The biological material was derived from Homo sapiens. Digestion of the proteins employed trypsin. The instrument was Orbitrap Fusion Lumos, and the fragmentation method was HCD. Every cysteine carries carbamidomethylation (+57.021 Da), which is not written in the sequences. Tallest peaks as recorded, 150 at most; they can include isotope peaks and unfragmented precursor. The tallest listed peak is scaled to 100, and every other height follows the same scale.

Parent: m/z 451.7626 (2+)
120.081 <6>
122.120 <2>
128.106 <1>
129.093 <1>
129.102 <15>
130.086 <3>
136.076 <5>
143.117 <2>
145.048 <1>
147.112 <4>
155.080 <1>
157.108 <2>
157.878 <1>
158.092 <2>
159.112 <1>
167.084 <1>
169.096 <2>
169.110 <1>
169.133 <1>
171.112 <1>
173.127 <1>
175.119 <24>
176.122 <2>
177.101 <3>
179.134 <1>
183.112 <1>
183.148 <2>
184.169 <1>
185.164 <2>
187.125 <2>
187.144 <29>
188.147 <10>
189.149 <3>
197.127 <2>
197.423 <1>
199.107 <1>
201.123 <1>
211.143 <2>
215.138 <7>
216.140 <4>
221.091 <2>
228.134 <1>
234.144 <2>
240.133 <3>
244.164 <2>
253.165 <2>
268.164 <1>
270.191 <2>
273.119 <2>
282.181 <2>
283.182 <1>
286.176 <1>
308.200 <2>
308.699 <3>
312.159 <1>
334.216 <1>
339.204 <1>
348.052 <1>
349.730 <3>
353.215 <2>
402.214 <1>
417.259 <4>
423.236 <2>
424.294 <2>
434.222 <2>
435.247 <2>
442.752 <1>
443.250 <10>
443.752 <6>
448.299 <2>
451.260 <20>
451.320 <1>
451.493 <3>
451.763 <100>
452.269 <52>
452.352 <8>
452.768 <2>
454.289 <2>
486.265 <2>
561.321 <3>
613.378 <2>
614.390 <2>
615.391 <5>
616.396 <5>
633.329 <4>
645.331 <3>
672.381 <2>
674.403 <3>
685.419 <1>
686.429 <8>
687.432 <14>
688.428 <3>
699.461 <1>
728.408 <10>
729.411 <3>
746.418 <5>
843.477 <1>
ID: RLFPVDR [98%]
Modifications: none
Formula: C41H67N13O10
Calculated mass: 901.5134 Da
Share of listed intensity explained: 39%
Bonds covered: 5 of 6
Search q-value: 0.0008
Neutral mass: 901.511 Da
Annotation: y1 175.119, y4 486.265, y5 633.329, y6 746.418, b2 270.191, b3 417.259, b5 613.378, b6 728.408, y1-H2O 157.108, y1-NH3 158.092, y2-NH3 273.119, b2-NH3 253.165, p-H2O²⁺ 442.752, p-NH3²⁺ 443.250, p²⁺ 451.763, imm(F) 120.081, y1 iso1 176.122, p-NH3²⁺ iso1 443.752, b6 iso1 729.411